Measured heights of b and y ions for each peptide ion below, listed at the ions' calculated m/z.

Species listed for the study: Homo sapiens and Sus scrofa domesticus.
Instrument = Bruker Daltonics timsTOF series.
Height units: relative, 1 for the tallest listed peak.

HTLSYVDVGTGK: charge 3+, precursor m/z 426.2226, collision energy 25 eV
816.389,0.34 <b7>
701.362,0.17 <b6>
675.367,0.30 <y7>
602.293,1.00 <b5>
576.299,0.91 <y6>
461.272,0.69 <y5>
439.230,0.29 <b4>
362.203,0.38 <y4>
305.182,0.64 <y3>
301.650,0.30 <b5(2+)>
239.114,0.54 <b2>

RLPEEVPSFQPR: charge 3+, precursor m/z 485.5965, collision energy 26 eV
731.383,0.63 <y6>
724.399,0.63 <b6>
634.331,0.62 <y5>
625.330,0.84 <b5>
547.299,0.39 <y4>
496.288,1.00 <b4>
480.251,0.72 <y8(2+)>
411.229,0.73 <b7(2+)>

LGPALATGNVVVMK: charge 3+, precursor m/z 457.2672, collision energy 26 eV
847.471,0.10 <y8>
795.436,0.43 <b9>
746.423,0.52 <y7>
689.401,0.78 <y6>
624.372,0.26 <b7>
575.359,0.41 <y5>
523.324,0.73 <b6>
476.290,0.31 <y4>
452.287,0.77 <b5>
424.239,1.00 <y8(2+)>
377.222,0.46 <y3>
339.203,0.53 <b4>
278.153,0.52 <y2>

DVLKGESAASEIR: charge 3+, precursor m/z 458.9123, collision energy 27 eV
919.448,0.35 <y9>
800.415,1.00 <b8>
733.384,0.74 <y7>
729.378,0.38 <b7>
646.352,0.81 <y6>
575.315,0.98 <y5>
504.278,0.95 <y4>

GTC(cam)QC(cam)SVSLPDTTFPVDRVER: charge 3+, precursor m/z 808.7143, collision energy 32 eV
1133.533,0.47 <y19(2+)>
1053.518,0.45 <y18(2+)>
993.413,0.33 <b9>
989.489,1.00 <y17(2+)>
909.473,0.95 <y16(2+)>
880.329,0.31 <b8>
865.957,0.48 <y15(2+)>
816.423,0.87 <y14(2+)>
793.297,0.34 <b7>
773.426,0.65 <y6>
772.907,0.62 <y13(2+)>
716.365,0.88 <y12(2+)>
694.228,0.46 <b6>
667.839,0.65 <y11(2+)>
610.325,0.63 <y10(2+)>
607.196,0.46 <b5>
509.277,0.40 <y8(2+)>
447.166,0.37 <b4>
319.107,0.43 <b3>

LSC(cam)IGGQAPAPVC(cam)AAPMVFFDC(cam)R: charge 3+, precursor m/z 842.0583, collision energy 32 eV
1453.693,0.16 <b15>
1311.618,0.20 <b13>
1151.588,0.35 <b12>
1082.510,0.19 <y20(2+)>
1071.475,0.60 <y8>
1025.968,0.27 <y19(2+)>
974.422,0.22 <y7>
955.467,0.37 <b10>
904.918,0.27 <y16(2+)>
884.429,0.20 <b9>
869.399,0.47 <y15(2+)>
843.382,0.45 <y6>
787.377,0.65 <b8>
785.354,0.31 <y13(2+)>
744.313,0.50 <y5>
716.340,0.48 <b7>
687.294,0.27 <y11(2+)>
597.245,0.29 <y4>
588.281,0.31 <b6>
571.760,0.21 <y9(2+)>
536.241,1.00 <y8(2+)>
531.260,0.27 <b5>
474.238,0.24 <b4>
450.177,0.38 <y3>
361.154,0.35 <b3>
335.150,0.43 <y2>

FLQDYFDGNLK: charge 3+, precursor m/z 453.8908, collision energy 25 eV
971.447,0.12 <y8>
693.357,0.45 <y6>
667.309,0.67 <b5>
546.288,0.95 <y5>
504.245,0.76 <b4>
431.261,0.94 <y4>
389.218,1.00 <b3>
261.160,0.55 <b2>

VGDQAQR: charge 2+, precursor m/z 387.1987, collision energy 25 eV
674.322,1.00 <y6>
617.300,0.26 <y5>
502.273,0.43 <y4>
374.215,0.19 <y3>
303.178,0.08 <y2>
272.124,0.10 <b3>